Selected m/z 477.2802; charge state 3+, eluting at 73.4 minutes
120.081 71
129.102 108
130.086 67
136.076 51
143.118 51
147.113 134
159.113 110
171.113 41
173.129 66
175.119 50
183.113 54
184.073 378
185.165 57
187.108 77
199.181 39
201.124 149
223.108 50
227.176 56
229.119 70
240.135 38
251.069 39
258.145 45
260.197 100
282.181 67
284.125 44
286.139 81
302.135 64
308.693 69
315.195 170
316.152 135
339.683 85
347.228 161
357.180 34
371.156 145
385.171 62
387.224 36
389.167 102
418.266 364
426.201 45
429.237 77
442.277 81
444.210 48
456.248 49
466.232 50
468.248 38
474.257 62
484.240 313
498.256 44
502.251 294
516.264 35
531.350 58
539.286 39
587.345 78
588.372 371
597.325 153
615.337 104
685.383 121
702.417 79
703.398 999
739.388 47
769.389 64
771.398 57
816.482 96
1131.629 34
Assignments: 147.113 y1, 260.197 y2, 347.228 y3, 418.266 y4, 531.350 y5, 588.372 y6, 702.417 y7, 201.124 b2, 387.224 b4, 502.251 b5, 615.337 b6, 129.102 y1-H2O, 130.086 y1-NH3, 685.383 y7-NH3, 183.113 b2-H2O, 282.181 b3-H2O, 484.240 b5-H2O, 597.325 b6-H2O, 173.129 a2, 474.257 a5, 284.125 int. VSD-H2O, 302.135 int. VSD, 316.152 int. SDL, 389.167 int. SVSD, 429.237 int. SDLI, 456.248 int. DLIN
Proposed peptide: ISVSDLINGIASLK
Probability: 99%
Mods: none
Monoisotopic mass: 1428.8188 Da
Precursor mass error: -0.0 ppm
Share of listed intensity explained: 48%
Bond coverage: 11 of 13
Order taken from the database: I1-S2, V3-S4

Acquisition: Species listed for the study: Homo sapiens and Mus musculus. Sample conditions: strain: C57BL/6; material: cerebellum; genotype: Sacs knockout; extract: whole tissue lysate (8 M urea); method: Orbitrap Exploris 480. For digestion, trypsin was used. Fragmentation mode: HCD.